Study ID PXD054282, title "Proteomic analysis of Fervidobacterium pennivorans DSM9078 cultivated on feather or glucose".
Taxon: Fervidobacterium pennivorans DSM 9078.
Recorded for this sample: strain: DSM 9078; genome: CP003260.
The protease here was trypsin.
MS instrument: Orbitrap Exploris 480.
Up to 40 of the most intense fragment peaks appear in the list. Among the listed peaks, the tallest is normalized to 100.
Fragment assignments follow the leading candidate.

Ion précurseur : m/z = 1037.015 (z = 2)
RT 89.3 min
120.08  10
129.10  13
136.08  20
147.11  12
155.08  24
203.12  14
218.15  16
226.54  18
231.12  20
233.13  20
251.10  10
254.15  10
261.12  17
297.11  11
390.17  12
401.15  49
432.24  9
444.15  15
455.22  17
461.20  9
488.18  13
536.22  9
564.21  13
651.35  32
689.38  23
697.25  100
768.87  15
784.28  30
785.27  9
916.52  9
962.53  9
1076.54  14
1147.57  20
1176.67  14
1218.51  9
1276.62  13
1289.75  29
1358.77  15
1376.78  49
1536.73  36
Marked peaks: {"y2 +YD": 297.11, "y6": 697.25, "y7 +S": 784.28, "b2 +GP": 155.08, "b5 +DGK": 455.22, "b7 +PV": 651.35, "b10 +PTL": 962.53, "b12 +TL": 1176.67, "b13 +L": 1289.75, "b14 +S": 1376.78, "b14-H2O": 1358.77, "internal PGMD": 401.15, "internal PGMDY": 564.21, "immonium Y": 136.08}
Ranking:
* GPDGKPVPTLTLLSPGMDYD - 90%
Formula: C92H145N21O31S; Theoretical neutral mass: 2072.0136 Da; Cleavages seen: 8 of 19; Organism: Fervidobacterium pennivorans; Specificity: one end was not made by the enzyme; Residues the ladder does not order: G1-P2, D3-K5, P6-V7, P8-L10, T11-L12, P15-D18, Y19-D20